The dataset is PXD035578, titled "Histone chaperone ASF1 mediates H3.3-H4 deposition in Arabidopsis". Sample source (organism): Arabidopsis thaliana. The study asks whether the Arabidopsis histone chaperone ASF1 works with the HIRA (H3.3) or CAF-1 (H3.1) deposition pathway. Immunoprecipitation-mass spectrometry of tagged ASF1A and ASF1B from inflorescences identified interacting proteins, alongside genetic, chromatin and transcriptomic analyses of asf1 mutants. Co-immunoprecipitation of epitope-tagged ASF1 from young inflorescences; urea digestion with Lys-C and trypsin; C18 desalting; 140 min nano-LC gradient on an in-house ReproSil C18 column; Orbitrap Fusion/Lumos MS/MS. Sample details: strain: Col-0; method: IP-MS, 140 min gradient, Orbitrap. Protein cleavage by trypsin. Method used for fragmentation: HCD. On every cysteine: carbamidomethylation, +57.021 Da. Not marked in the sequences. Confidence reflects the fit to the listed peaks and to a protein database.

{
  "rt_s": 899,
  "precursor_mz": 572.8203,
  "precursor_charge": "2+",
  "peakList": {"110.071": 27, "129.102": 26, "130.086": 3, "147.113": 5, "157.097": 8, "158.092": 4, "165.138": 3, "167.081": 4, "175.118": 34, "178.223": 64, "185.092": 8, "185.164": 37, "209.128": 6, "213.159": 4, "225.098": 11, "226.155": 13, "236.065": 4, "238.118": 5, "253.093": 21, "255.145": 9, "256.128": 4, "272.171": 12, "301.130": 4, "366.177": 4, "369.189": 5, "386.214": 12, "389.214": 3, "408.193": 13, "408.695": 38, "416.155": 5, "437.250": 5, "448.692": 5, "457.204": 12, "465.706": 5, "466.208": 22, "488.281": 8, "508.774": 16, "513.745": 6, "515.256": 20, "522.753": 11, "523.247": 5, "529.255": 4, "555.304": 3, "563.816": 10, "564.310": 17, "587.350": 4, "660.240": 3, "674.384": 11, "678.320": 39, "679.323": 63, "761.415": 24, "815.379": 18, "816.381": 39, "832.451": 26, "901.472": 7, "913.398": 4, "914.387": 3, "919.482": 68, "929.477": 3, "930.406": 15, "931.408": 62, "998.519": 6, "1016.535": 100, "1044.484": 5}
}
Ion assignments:
175.118	y1 +R
389.214	y3 +VD
488.281	y4 +V
587.350	y5 +V
674.384	y6 +S
761.415	y7 +S
832.451	y8 +A
919.482	y9 +S
1016.535	y10 +P
508.774	y10^2+
226.155	b2 +KP
158.092	y1-NH3
901.472	y9-H2O
998.519	y10-H2O
209.128	b2-NH3
563.816	p-H2O^2+
564.310	p-NH3^2+
238.118	internal-PSA-H2O
256.128	internal-PSA
Suggested sequence: KPSASSVVVDR [confident]
PTMs: none
Molecular formula: C48H85N15O17
Precursor mass error: +1.1 ppm
Matched intensity: 35%
Precursor neutral mass: 1143.626 Da